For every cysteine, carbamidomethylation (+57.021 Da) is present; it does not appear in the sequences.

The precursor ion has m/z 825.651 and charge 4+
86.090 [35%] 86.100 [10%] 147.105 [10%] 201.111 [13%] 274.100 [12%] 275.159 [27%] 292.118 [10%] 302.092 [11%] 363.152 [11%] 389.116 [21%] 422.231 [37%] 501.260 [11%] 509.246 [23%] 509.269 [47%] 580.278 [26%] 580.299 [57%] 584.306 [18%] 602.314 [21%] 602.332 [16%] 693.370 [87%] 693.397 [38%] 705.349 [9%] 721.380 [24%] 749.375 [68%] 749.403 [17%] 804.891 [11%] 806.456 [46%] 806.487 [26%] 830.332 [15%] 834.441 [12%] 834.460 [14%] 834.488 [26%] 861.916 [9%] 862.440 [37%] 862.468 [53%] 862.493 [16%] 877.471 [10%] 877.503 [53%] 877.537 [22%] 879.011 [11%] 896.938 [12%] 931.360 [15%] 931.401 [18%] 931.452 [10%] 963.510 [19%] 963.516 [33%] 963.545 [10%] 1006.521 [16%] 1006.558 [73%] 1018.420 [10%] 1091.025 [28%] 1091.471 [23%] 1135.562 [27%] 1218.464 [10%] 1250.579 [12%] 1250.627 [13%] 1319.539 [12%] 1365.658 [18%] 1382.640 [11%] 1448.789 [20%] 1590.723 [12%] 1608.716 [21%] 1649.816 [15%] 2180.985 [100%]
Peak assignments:
509.269,y5
580.299,y6
693.397,y7
806.487,y8
877.503,y9
1006.558,y10
602.332,b6
749.403,b7
862.468,b8
963.516,b9
1135.562,b11
1250.579,b12
804.891,b15²⁺
896.938,b17²⁺
2180.985,b21
584.306,b6-H2O
1590.723,b15-H2O
931.452,b18-H2O²⁺
274.100,internal-TGD
Proposed sequence: RVSSATFITGDDDKDLASADDIEALIASFGAK (fairly confident)
Monoisotopic mass: 3298.6205 Da
Explained intensity: 40%
Bond coverage: 15 of 31
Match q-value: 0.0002
From protein: Protein phosphatase CheZ (cheZ, O24976)
Location: 222-253
Taxon: Helicobacter pylori

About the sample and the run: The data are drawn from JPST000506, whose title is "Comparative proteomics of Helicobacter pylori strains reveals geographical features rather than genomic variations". Sample conditions: organism: Helicobacter pylori. Digestion: trypsin.